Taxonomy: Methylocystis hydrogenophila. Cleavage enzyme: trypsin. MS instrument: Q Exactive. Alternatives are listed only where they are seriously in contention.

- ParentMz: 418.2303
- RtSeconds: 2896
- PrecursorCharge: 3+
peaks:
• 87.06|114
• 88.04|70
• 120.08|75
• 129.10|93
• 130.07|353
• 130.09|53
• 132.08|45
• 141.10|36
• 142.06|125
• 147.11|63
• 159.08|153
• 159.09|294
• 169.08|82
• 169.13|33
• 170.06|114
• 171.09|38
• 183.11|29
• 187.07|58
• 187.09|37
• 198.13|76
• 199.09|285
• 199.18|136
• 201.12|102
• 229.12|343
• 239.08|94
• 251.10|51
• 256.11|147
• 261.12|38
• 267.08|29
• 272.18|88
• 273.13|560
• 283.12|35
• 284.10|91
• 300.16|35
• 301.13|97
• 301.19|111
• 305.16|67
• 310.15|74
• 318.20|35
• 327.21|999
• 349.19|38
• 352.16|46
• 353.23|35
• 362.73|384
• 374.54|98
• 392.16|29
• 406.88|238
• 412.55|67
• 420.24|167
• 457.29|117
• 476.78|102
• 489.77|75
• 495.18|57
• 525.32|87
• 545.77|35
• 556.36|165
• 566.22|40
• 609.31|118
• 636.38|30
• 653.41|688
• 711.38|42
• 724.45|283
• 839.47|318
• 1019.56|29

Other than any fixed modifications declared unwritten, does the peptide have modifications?
Nope.

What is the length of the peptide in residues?
11 residues long.

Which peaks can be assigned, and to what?
147.11,y1
301.19,y3
457.29,y4
556.36,y5
653.41,y6
327.21,y6++
724.45,y7
362.73,y7++
839.47,y8
420.24,y8++
476.78,y9++
301.13,b2
129.10,y1-H2O
130.09,y1-NH3
636.38,y6-NH3
283.12,b2-H2O
284.10,b2-NH3
87.06,a1
273.13,a2
412.55,prec-NH3+++
159.08,internal-DA-CO
187.07,internal-DA
201.12,internal-ID-CO
229.12,internal-ID
300.16,internal-IDA
353.23,internal-PVR
88.04,imm D
159.09,imm W

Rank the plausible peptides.
1. NWIDAPVRPGK, probability 99%

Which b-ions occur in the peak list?
b2.